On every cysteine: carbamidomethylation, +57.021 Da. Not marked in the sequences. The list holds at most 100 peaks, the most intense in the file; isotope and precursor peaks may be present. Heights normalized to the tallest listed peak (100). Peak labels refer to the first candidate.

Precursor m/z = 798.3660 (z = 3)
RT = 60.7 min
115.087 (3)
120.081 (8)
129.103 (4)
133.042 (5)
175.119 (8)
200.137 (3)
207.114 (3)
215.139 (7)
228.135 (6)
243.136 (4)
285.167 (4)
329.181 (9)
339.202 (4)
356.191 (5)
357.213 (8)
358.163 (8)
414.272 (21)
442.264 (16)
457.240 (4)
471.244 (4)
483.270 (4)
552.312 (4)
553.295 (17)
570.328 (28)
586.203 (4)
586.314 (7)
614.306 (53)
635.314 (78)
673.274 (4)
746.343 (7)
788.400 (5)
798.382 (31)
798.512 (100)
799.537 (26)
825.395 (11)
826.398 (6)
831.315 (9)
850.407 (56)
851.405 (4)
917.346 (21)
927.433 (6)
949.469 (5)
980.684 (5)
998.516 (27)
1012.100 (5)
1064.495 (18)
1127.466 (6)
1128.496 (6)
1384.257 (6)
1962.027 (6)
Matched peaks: 120.081 imm. F; 133.042 imm. C(cam); 175.119 y1; 215.139 internal-LE-CO; 243.136 internal-LE; 285.167 b2; 358.163 internal-LED; 483.270 b4; 586.314 a5; 614.306 b5; 635.314 y5; 746.343 y6-NH3; 850.407 y7; 851.405 y7 isotope; 927.433 b8; 949.469 y8; 1064.495 y9
Likeliest peptide: RQPTMPSECLEDVSQPSFER
Confidence: 90%
Mods: only the fixed ones; Calculated monoisotopic mass: 2392.0787 Da; Precursor error: -1.1 ppm; Explained intensity: 40%; Bonds covered: 9 of 19; Measured neutral mass: 2392.076 Da

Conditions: Sampled organism(s): Drosophila melanogaster. Experimental condition: strain: w1118; material: sperm from seminal vesicles; time: 7 days old; medium: cornmeal medium. The proteins had been digested by trypsin. For these measurements the instrument was Q Exactive.